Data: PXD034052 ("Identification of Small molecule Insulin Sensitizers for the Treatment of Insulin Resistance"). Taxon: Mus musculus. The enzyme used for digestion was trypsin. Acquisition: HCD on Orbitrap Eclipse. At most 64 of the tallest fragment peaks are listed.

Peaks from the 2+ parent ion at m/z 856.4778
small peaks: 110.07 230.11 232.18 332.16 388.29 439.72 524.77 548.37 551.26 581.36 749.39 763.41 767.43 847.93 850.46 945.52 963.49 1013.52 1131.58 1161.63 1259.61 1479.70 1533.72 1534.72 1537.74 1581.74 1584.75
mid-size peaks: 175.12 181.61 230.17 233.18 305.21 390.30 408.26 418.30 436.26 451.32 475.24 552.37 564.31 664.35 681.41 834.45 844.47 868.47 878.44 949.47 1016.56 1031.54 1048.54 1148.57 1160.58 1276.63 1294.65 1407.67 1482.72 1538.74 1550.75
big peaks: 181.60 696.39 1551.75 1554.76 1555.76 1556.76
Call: [TMTpro]-LYDATYETK[TMTpro] (secure)
Mods: a TMTpro tag on the N-terminus and a TMTpro tag on K9
Elemental formula: C66[13C]14H124N12[15N]4O24
Error: +5.0 ppm
Explained intensity: 31%
Precursor neutral mass: 1710.941 Da
Cleavage: one end was not made by the enzyme
Stretches of unproven order: none
Ion assignments: 451.32: y1, 552.37: y2, 681.41: y3, 844.47: y4, 945.52: y5, 1016.56: y6, 1131.58: y7, 1294.65: y8, 418.30: b1, 581.36: b2, 696.39: b3, 767.43: b4, 868.47: b5, 1031.54: b6, 1160.58: b7, 1276.63: y8-H2O, 850.46: b5-H2O, 1013.52: b6-H2O, 390.30: a1, 305.21: tag ion